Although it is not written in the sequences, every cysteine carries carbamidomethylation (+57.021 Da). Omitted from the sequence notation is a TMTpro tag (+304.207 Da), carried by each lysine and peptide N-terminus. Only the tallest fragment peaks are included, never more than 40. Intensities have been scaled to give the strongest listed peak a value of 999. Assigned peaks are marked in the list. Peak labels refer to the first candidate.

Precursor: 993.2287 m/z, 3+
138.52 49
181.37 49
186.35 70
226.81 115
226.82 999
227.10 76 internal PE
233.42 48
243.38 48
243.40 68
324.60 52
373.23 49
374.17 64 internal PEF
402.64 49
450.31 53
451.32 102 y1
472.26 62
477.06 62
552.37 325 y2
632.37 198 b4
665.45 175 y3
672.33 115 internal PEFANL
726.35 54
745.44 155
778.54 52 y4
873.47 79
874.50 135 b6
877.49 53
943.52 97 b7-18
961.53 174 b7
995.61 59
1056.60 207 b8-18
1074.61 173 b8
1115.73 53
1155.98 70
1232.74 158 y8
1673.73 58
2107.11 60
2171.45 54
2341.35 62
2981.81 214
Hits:
1. ANAALESLPEFANLPVEELITK	90%
Formula: C123[13C]14H223N27[15N]4O41
Calculated mass: 2976.6669 Da
Precursor mass error: -0.9 ppm
Matched intensity: 43%
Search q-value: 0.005
Specificity: one end was not made by the enzyme
Order not shown by the fragments: A1-A4, L5-E6, P9-L14, P15-E18

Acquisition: The protein sample was treated with trypsin for digestion. Acquired on Orbitrap Fusion Lumos.